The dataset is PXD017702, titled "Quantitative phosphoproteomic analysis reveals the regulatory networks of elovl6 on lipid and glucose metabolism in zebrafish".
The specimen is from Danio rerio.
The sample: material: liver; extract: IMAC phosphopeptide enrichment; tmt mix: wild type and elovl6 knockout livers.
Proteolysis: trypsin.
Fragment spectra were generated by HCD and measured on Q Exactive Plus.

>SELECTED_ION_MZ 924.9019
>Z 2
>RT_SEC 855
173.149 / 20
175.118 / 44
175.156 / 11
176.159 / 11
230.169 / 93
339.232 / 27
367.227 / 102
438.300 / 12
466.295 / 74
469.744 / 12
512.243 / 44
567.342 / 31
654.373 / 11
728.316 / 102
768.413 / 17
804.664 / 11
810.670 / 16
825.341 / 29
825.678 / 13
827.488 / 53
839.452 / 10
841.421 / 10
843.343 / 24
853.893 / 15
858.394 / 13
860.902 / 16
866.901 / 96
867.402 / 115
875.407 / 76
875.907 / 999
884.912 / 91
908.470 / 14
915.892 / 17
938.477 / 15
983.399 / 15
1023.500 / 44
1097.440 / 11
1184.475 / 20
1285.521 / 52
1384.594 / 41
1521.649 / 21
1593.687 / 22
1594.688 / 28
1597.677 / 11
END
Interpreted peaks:
mz,ion
175.118,y1
230.169,tag ion
339.232,a1
367.227,b1
438.300,a2
466.295,b2
512.243,y4
567.342,b3
654.373,b4
728.316,y6
768.413,b5
839.452,b6
843.343,y7
875.907,prec-98^2
908.470,b7-98
915.892,prec-18^2
983.399,y9-98
1023.500,b8-98
1097.440,y10-98
1184.475,y11-98
1285.521,y12-98
1384.594,y13-98
Best candidate: (tmt)-HVTSNAS(ph)DSESSYR
Confidence: very high
Calculated monoisotopic mass: 1847.7890 Da; Bonds covered: 10 of 13; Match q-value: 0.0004; Source protein: Disks large homolog 1 (dlg1b, A0A8M3B688); Protein positions: 743-756; Protein's organism: Danio rerio; Observed mass: 1847.789 Da; Order not shown by the fragments: S9-E10, S11-Y13